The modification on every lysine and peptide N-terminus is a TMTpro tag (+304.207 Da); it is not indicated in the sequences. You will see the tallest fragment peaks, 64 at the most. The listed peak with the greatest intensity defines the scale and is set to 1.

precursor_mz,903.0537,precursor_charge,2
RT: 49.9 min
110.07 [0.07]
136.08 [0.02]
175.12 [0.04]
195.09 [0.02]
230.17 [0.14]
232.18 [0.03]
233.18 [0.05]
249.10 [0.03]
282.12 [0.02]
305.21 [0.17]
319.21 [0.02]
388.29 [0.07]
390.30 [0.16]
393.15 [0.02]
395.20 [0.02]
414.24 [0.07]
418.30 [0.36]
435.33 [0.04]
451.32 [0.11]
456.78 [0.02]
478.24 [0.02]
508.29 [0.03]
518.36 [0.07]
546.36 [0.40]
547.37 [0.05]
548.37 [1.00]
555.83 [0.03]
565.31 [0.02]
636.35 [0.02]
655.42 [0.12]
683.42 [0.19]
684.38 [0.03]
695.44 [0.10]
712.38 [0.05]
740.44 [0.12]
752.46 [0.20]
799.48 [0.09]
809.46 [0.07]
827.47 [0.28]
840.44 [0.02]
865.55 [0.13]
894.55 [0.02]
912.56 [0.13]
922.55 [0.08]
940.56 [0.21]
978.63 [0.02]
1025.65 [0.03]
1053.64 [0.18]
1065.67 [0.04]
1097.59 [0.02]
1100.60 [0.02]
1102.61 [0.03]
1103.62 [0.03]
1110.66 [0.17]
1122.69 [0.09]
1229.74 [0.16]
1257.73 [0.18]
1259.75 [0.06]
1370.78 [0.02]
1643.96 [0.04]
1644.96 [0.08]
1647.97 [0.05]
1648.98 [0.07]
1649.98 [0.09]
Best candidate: LQHGSILGFPK, 0.99
PTMs: only the fixed ones | Chemical formula: C72[13C]14H139N17[15N]4O20 | Theoretical neutral mass: 1804.0856 Da | Explained intensity: 81% | Bond coverage: 10 of 10 | Measured neutral mass: 1804.093 Da
What each peak is: 110.07 (imm(H)), 195.09 (int(HG)), 282.12 (int(HGS)), 305.21 (whole tag), 390.30 (a1+), 395.20 (int(HGSI)), 414.24 (b5++), 418.30 (b1+), 451.32 (y1+), 518.36 (a2+), 546.36 (b2+), 548.37 (y2+), 555.83 (b8++), 655.42 (a3+), 683.42 (b3+), 695.44 (y3+), 740.44 (b4+), 752.46 (y4+), 799.48 (a5+), 809.46 (b5-H2O+), 827.47 (b5+), 865.55 (y5+), 912.56 (a6+), 922.55 (b6-H2O+), 940.56 (b6+), 978.63 (y6+), 1025.65 (a7+), 1053.64 (b7+), 1065.67 (y7+), 1110.66 (b8+), 1122.69 (y8+), 1229.74 (a9+), 1257.73 (b9+), 1259.75 (y9+), 1370.78 (y10-NH3+)

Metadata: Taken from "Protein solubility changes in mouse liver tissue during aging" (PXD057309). The sample comes from Mus musculus. Liver fractions run on short gels, in-gel trypsin digestion, TMT 18-plex labelling, pooled, basic pH reverse-phase offline fractionation, nano C18 acidic LC-MS/MS (90 min) in data-dependent HCD mode. Recorded for this sample: run type: fraction series; material: liver; fraction: 15. The digesting enzyme was trypsin. Spectra were recorded on Orbitrap Exploris 480 using HCD fragmentation.